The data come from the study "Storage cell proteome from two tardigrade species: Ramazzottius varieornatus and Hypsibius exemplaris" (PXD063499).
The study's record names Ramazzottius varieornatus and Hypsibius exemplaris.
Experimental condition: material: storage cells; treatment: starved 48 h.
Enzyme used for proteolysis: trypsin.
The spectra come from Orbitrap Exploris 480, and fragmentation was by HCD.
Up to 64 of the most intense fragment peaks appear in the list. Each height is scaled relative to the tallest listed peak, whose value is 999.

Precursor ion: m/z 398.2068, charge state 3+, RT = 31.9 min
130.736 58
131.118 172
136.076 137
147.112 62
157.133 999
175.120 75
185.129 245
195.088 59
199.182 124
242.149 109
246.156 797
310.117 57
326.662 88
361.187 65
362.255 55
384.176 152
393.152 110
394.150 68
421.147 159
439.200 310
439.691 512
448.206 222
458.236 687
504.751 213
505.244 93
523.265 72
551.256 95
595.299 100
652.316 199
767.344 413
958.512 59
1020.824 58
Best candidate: ALIQDGHPDAR
ID confidence: 99%
Formula: C50H81N17O17
Mass error: -0.9 ppm
Explained intensity: 80%
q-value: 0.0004
From protein: Spectrin beta chain, non-erythrocytic 5 (BV898_18576, A0A9X6NHU7)
Protein's organism: Hypsibius exemplaris
Order not fixed by the main ion series: A1-L2
Identified fragments: 175.120 -> y1 | 246.156 -> y2 | 361.187 -> y3 | 458.236 -> y4 | 595.299 -> y5 | 652.316 -> y6 | 326.662 -> y6(2+) | 767.344 -> y7 | 384.176 -> y7(2+) | 448.206 -> y8(2+) | 504.751 -> y9(2+) | 185.129 -> b2 | 439.200 -> y8-H2O(2+) | 439.691 -> y8-NH3(2+) | 157.133 -> a2 | 195.088 -> internal GH | 242.149 -> internal IQ | 310.117 -> internal DGH